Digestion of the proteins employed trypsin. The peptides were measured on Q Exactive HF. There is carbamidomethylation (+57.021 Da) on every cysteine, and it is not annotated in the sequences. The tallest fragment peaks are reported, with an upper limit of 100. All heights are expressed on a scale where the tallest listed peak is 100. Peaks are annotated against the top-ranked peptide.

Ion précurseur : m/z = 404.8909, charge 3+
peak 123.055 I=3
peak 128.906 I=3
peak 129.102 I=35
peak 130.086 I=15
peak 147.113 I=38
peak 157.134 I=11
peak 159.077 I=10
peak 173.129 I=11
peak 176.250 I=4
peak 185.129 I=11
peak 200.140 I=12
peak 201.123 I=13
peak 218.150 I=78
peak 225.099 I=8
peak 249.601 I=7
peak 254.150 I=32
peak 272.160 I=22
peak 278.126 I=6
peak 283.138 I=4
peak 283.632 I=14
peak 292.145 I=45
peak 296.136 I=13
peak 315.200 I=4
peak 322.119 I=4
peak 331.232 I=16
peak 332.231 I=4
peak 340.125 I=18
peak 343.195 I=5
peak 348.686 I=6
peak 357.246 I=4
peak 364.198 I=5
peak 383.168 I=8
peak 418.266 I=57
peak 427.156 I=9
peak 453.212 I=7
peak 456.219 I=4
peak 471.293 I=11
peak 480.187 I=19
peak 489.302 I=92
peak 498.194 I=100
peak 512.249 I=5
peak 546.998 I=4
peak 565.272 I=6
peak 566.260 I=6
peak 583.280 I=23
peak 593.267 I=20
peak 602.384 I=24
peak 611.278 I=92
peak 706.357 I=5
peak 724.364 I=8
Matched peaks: y1-H2O+ at 129.102; y1-NH3+ at 130.086; y1+ at 147.113; int(LA-CO) at 157.134; b2+ at 159.077; int(LA) at 185.129; y2-H2O+ at 200.140; y2-NH3+ at 201.123; y2+ at 218.150; int(SH) at 225.099; b5++ at 249.601; int(LAS-H2O) at 254.150; int(LAS) at 272.160; b3-H2O+ at 278.126; b3+ at 296.136; y3+ at 331.232; int(HSD) at 340.125; int(ASIA) at 343.195; b4+ at 383.168; y4+ at 418.266; int(SHSD) at 427.156; int(HSDI) at 453.212; y5-H2O+ at 471.293; b5-H2O+ at 480.187; y5+ at 489.302; b5+ at 498.194; a6+ at 583.280; b6-H2O+ at 593.267; y6+ at 602.384; b6+ at 611.278; b7-H2O+ at 706.357; b7+ at 724.364
First choice: ASHSDILASIAK [99%]
Molecular formula: C52H89N15O18 | Precursor mass error: -0.1 ppm | Bonds covered: 10 of 11 | Order taken from the database: A1-S2